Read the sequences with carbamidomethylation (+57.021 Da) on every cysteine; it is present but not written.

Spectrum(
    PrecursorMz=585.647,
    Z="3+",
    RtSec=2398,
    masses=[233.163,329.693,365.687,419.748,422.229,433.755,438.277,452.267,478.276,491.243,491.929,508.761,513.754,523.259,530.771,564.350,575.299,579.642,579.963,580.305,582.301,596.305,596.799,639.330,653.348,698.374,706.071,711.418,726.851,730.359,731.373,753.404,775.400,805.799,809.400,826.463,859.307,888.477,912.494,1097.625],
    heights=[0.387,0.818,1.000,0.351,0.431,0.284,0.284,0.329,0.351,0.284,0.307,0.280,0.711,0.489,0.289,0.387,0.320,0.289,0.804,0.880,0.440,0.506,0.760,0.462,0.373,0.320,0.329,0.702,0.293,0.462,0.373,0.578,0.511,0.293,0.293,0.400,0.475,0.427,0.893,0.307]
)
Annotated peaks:
y4	564.350
y5	711.418
y7	912.494
y10^2	639.330
b4	478.276
b6	730.359
b6^2	365.687
b7^2	422.229
b10^2	596.305
b9-H2O^2	513.754
precursor-H2O^3	579.642
precursor-NH3^3	579.963
Peptide candidates:
1) HLNIHDLSNFIIYR (very likely)
Modifications: none; Bond coverage: 5 of 13; Observed mass: 1753.919 Da

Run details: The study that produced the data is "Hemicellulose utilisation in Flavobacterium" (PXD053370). Species sampled: Flavobacterium sp. F52. The sample was digested using trypsin. The peptides were measured on Orbitrap Fusion.